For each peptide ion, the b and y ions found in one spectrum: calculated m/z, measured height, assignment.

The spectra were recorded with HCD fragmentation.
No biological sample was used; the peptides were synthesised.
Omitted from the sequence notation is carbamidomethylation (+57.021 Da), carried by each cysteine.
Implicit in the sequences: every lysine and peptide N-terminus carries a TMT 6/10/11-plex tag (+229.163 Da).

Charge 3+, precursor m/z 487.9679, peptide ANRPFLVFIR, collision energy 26
175.119 61 y1
286.179 100 b3^2
301.207 5 b1
435.271 16 y3
446.276 12 y7^2
514.316 31 b7^2
534.340 38 y4
587.850 89 b8^2
644.392 69 b9^2
647.424 26 y5
794.492 6 y6
891.545 55 y7

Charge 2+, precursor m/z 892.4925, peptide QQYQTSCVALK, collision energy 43
358.229 100 b1
376.276 67 y1
486.287 76 b2
489.360 29 y2
560.397 25 y3
649.351 29 b3
659.465 8 y4
777.409 25 b4
819.496 5 y5
878.457 8 b5
906.528 6 y6
965.489 7 b6
1007.576 5 y7
1125.520 6 b7
1135.634 2 y8
1224.588 3 b8

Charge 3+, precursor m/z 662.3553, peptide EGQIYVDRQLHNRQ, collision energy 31
147.076 4 y1
277.643 2 y4^2
303.178 4 y2
359.213 11 b1
416.234 2 b2
417.220 7 y3
476.265 100 y7^2
533.779 2 y8^2
544.293 14 b3
554.279 11 y4
583.313 2 y9^2
595.822 17 b8^2
659.851 10 b9^2
664.845 2 y10^2
667.363 10 y5
716.393 16 b10^2
721.387 4 y11^2
784.923 16 b11^2
785.416 12 y12^2
795.422 12 y6
813.927 13 y13^2
820.440 11 b5
841.944 10 b12^2
919.509 4 b6
951.523 1 y7
1034.536 27 b7